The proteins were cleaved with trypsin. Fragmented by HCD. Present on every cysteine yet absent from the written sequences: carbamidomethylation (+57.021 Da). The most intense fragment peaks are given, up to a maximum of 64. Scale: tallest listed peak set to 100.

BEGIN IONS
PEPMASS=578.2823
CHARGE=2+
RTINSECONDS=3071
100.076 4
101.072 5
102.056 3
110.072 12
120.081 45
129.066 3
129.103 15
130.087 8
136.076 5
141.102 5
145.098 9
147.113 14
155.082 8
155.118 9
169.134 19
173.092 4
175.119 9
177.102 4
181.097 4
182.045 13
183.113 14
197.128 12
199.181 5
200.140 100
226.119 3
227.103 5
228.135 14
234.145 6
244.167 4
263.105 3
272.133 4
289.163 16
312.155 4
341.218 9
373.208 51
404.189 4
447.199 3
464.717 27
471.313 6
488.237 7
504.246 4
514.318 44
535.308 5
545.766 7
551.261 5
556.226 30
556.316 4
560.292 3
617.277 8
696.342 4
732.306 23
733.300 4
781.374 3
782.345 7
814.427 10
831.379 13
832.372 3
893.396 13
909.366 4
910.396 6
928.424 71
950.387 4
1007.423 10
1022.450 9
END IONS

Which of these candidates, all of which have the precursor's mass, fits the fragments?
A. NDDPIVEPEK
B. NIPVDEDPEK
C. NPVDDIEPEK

B; NIPVDEDPEK. Compare the matched b and y ions: 2 for A, 9 for B and 2 for C.

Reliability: 99%
Peak identities:
- 102.056: imm. E
- 129.103: y1-H2O
- 130.087: y1-NH3
- 147.113: y1
- 169.134: int. PV-CO
- 197.128: int. PV
- 200.140: a2
- 227.103: int. PE
- 228.135: b2
- 312.155: int. PVD
- 373.208: y3
- 464.717: y8²⁺
- 488.237: y4
- 556.226: int. PVDED
- 617.277: y5
- 732.306: y6
- 831.379: y7
- 928.424: y8